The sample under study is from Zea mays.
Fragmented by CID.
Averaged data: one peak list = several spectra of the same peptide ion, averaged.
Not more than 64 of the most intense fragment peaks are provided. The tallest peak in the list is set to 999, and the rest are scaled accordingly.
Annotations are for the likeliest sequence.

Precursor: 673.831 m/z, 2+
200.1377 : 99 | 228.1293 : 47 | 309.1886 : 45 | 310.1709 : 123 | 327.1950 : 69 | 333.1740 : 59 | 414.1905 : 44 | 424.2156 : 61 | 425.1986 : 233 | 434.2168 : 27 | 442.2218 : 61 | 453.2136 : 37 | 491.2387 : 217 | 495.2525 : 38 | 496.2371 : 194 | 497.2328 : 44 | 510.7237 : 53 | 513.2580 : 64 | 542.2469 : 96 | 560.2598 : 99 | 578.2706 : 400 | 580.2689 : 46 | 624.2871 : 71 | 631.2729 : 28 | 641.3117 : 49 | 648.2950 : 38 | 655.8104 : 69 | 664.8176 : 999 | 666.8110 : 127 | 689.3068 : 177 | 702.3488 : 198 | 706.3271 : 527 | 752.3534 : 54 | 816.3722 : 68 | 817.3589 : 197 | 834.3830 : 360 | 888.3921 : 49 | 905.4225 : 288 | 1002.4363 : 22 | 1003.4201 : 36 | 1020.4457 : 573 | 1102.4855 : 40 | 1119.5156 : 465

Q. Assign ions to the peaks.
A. y3 +GEK (333.17), y4 +T (434.22), y5 +G (491.24), y6 +S (578.27), y7 +Q (706.33), y8 +Q (834.38), y9 +A (905.42), y9^2+ (453.21), y10 +D (1020.45), y10^2+ (510.72), y11 +V (1119.52), y11^2+ (560.26), b2 +QV (228.13), b3 +V (327.20), b4 +D (442.22), b5 +A (513.26), b6 +Q (641.31), y7-NH3 (689.31), y8-H2O (816.37), y8-NH3 (817.36), y9-NH3 (888.39), y10-H2O (1002.44), y10-NH3 (1003.42), y11-NH3 (1102.49), b3-H2O (309.19), b3-NH3 (310.17), b4-H2O (424.22), b4-NH3 (425.20), b5-H2O (495.25), b5-NH3 (496.24), b6-NH3 (624.29), b7-NH3 (752.35), a2 (200.14), precursor-H2O^2+ (664.82), internal VDAQ (414.19), b5-NH3 M+1 (497.23)

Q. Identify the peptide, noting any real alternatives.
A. QVVDAQQSGTGEK (secure, 99%)

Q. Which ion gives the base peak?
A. m/z 664.8176 is due to precursor-H2O^2+, that is, the whole peptide after loss of water.

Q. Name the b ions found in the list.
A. b2, b3, b4, b5 and b6.

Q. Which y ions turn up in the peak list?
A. y3, y4, y5, y6, y7, y8, y9, y10 and y11.

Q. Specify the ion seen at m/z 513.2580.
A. m/z 513.2580 is due to b5, that is, the first 5 residues (QVVDA), charge 1+.